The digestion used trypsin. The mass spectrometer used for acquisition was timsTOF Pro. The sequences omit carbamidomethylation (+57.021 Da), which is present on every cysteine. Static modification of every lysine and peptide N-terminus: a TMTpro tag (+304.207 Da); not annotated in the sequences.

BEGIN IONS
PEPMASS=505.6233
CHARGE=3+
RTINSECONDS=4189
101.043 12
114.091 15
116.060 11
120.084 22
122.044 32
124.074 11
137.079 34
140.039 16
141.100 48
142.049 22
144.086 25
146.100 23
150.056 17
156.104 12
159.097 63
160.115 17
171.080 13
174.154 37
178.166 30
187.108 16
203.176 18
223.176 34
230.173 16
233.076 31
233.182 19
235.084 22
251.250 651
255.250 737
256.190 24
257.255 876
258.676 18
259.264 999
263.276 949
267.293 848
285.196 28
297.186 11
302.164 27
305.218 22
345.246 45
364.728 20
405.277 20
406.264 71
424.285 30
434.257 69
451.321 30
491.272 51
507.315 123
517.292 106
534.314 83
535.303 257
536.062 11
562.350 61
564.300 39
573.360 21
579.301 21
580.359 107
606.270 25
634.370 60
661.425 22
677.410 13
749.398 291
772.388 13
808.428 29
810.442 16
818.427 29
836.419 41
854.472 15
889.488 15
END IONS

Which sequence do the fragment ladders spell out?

With a charge of 3+, the precursor at m/z 505.6233 amounts to 1513.848 Da as a neutral molecule.

b ladder, read from the N-terminal end, beginning with a proton (1.007):
b1 434.257: +433.250 = E with the terminal +304.21
b2 535.303: +101.046 = T
b3 634.370: +99.067 = V
b4 749.398: +115.028 = D
b5 836.419: +87.021 = S
Gap from the last b ion to MH+ - H2O: 660.43 = a gap, left open

From these steps alone: ETVDS<gap 660.43>.

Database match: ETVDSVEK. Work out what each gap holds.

Gap 660.43 -> VEK[TMTpro] (660.413)
The peptide's calculated mass is 1513.848 Da.

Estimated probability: 99%
Marked peaks: 406.264 is a1+ | 434.257 is b1+ | 451.321 is y1+ | 507.315 is a2+ | 517.292 is b2-H2O+ | 535.303 is b2+ | 562.350 is y2-H2O+ | 580.359 is y2+ | 634.370 is b3+ | 661.425 is y3-H2O+ | 749.398 is b4+ | 818.427 is b5-H2O+ | 836.419 is b5+